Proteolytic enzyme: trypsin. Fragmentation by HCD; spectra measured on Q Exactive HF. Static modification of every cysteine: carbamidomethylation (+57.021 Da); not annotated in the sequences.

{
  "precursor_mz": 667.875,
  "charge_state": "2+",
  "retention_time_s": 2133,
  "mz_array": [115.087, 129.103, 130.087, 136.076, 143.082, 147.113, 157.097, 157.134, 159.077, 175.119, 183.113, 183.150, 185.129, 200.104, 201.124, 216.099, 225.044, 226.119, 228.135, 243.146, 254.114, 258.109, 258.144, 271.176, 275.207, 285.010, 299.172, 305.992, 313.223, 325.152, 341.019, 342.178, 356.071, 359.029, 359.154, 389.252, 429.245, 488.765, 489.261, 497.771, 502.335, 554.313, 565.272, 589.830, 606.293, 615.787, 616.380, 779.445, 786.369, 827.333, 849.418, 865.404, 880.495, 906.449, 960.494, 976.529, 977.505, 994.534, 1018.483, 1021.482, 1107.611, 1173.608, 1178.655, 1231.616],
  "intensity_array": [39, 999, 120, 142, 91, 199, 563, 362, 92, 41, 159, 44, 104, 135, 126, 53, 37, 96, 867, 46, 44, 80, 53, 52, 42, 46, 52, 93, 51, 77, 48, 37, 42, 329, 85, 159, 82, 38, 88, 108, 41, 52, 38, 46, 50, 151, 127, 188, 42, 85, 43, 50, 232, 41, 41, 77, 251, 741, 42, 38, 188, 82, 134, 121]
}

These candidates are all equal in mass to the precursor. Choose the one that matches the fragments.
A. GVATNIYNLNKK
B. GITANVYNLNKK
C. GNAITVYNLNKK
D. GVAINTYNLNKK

Option D, GVAINTYNLNKK. How many b and y ions match? 12 for A, 6 for B, 6 for C and 15 for D.

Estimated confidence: secure
Peak annotations:
mz,ion
129.103,a2+
228.135,b3+
994.534,y8+
157.097,b2+
157.134,internal AI-CO
977.505,y8-NH3+
880.495,y7+
147.113,y1+
1107.611,y9+
779.445,y6+
389.252,y3+
136.076,Y immonium
1178.655,y10+
616.380,y5+
130.087,y1-NH3+
497.771,y8++
185.129,internal AI
489.261,y8-NH3++
976.529,y8-H2O+
216.099,internal NT
554.313,y9++
299.172,internal AIN
243.146,internal NK
589.830,y10++
275.207,y2+
502.335,y4+
488.765,y8-H2O++
342.178,internal NLN